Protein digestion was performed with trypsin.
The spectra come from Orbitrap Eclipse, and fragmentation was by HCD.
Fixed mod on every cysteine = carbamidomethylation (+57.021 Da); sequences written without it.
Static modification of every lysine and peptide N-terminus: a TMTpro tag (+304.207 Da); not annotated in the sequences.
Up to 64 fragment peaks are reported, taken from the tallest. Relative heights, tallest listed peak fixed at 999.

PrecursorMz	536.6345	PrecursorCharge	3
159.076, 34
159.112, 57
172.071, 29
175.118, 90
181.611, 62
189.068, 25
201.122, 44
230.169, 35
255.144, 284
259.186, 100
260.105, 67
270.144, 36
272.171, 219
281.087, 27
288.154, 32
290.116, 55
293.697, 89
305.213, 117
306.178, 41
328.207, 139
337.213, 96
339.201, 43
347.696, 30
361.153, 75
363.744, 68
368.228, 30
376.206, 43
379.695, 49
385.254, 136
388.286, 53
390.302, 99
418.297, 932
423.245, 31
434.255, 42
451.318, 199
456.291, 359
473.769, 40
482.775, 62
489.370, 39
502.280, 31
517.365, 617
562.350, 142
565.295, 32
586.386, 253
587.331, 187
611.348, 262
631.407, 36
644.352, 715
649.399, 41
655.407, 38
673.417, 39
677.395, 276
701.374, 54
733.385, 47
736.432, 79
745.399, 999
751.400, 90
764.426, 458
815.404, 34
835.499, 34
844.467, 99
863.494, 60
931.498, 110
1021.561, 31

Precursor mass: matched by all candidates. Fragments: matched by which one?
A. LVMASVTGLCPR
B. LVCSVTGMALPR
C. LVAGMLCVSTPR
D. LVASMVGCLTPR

It is B, LVCSVTGMALPR. Count of matched b and y ions: 4 for A, 15 for B, 4 for C and 4 for D.

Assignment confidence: almost certain, 99%
Fragment annotation:
- 175.12: y_1
- 272.17: y_2
- 385.25: y_3
- 456.29: y_4
- 587.33: y_5
- 644.35: y_6
- 745.40: y_7
- 844.47: y_8
- 931.50: y_9
- 418.30: b_1
- 517.37: b_2
- 677.40: b_3
- 764.43: b_4
- 863.49: b_5
- 1021.56: b_7
- 255.14: y_2-NH3
- 368.23: y_3-NH3
- 390.30: a_1
- 489.37: a_2
- 649.40: a_3
- 736.43: a_4
- 835.50: a_5
- 159.08: internal-TG
- 189.07: internal-GM
- 201.12: internal-VT
- 260.11: internal-VC
- 270.14: internal-SVT-H2O
- 288.15: internal-SVT
- 290.12: internal-TGM
- 361.15: internal-TGMA
- 305.21: cleaved tag